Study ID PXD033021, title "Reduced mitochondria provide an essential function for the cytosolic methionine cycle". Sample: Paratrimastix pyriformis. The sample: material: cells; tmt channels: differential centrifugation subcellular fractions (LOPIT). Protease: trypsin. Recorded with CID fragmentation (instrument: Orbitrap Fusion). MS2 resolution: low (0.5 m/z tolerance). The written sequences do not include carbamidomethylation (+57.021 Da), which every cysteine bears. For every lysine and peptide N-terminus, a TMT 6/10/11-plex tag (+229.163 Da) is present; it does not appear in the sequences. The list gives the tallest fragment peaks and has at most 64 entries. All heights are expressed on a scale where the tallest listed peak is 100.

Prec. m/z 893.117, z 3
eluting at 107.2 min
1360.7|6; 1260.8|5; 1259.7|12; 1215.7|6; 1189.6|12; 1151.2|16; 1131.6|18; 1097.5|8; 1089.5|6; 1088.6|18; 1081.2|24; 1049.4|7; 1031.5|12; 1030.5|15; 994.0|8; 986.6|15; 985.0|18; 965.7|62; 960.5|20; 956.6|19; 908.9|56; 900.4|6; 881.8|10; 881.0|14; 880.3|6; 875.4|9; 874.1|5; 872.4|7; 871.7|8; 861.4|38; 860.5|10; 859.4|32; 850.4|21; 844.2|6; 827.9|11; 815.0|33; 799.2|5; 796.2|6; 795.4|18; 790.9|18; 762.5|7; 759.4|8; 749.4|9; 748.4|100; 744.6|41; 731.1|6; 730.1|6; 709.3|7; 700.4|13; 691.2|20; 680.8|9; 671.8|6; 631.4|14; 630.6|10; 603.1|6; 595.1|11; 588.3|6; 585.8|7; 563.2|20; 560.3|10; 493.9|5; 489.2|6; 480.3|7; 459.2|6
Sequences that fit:
1) ATSVNGEAATGATGATGAVLGQWDSR 0.99
Monoisotopic mass: 2676.3306 Da
Matched intensity: 67%
Bonds covered: 17 of 25
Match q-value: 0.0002
Residues whose order the peaks leave open: A1-S3, N5-G6, E7-A9, G11-A12, D24-R26
Fragment matches: 748.4 y(6)+ | 965.7 b(20)++ | 908.9 b(19)++ | 861.4 y(7)+ | 815.0 b(17)-H2O++ | 859.4 b(18)++ | 850.4 b(18)-H2O++ | 691.2 y(5)+ | 960.5 y(8)+ | 563.2 y(4)+ | 956.6 b(20)-H2O++ | 795.4 b(16)++ | 1131.6 b(10)+ | 1088.6 y(10)+ | 985.0 b(21)-H2O++ | 1151.2 b(23)++ | 1030.5 b(9)+ | 700.4 b(14)-H2O++ | 1189.6 y(11)+ | 1259.7 b(12)+ | 1031.5 y(9)+ | 749.4 y(6)+ M+1 | 680.8 b(13)++ | 994.0 b(21)++ | 759.4 b(6)+ | 709.3 b(14)++ | 489.2 b(3)+ | 588.3 b(4)+ | 1089.5 y(10)+ M+1 | 671.8 b(13)-H2O++ | 1360.7 b(13)+